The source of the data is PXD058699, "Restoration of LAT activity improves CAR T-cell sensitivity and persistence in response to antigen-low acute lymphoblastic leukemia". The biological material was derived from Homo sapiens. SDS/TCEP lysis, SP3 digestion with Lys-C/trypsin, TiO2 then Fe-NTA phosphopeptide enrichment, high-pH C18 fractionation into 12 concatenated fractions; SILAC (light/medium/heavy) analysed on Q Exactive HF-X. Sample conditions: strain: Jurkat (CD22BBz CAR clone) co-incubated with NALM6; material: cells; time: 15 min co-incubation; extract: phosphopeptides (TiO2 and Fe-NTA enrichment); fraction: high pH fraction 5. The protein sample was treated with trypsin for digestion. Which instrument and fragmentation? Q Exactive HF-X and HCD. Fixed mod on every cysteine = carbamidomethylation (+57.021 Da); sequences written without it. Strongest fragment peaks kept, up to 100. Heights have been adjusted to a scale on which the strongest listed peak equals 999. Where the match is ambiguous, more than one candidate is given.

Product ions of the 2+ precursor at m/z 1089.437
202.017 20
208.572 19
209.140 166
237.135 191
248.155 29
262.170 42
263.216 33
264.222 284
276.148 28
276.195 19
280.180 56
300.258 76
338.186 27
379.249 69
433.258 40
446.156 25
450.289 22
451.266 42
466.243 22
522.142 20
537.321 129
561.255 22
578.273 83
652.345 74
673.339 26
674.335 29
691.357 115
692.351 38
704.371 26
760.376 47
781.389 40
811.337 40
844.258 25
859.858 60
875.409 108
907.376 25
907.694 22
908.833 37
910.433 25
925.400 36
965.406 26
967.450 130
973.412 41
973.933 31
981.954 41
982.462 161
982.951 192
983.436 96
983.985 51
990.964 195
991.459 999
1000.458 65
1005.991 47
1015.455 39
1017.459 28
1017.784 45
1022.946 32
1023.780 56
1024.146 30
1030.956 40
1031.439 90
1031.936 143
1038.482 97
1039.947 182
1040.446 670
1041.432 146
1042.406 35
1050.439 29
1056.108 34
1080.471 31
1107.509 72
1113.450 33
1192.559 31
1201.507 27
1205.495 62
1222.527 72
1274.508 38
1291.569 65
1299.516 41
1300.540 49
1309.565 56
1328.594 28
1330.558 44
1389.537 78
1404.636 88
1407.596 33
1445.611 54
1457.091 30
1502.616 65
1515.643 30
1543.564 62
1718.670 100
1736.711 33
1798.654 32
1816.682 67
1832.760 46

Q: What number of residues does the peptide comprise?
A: Number of residues: 19.

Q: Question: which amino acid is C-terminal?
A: Lysine [K].

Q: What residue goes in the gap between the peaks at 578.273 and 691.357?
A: The gap is 113.084, which matches leucine or isoleucine (L/I), residue mass 113.084.

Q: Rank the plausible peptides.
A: K[+4.0251]DSNELS[+79.9663]DS[+79.9663]AGEEDSADLK[+4.0251]
Confidence in the match: very strong

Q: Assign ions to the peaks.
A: {"y2": 264.22, "y3": 379.25, "y4": 450.29, "y5": 537.32, "y6": 652.35, "y7": 781.39, "y8": 910.43, "y9": 967.45, "y10": 1038.48, "y11": 1205.50, "b2": 248.16, "b5": 578.27, "b6": 691.36, "y4-NH3": 433.26, "y11-H3PO4": 1107.51, "y12-H3PO4": 1222.53, "y13-H3PO4": 1389.54, "y14-H3PO4": 1502.62, "y17-H3PO4": 1832.76, "b5-NH3": 561.26, "b6-H2O": 673.34, "b6-NH3": 674.34, "b7-H3PO4": 760.38, "b8-H3PO4": 875.41, "b9-H3PO4": 1042.41, "b10-H3PO4": 1113.45, "b12-H3PO4": 1299.52, "b14-H3PO4": 1543.56, "b17-H3PO4": 1816.68, "b17-H3PO4^2": 908.83, "p-H3PO4^2": 1040.45, "int DSNE": 446.16}

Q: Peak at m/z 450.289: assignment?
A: Ion y4 is the peak at m/z 450.289: the last 4 residues (ADLK), charge 1+.

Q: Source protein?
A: ATPase MORC2 (MORC2, Q9Y6X9), residues 771 to 789.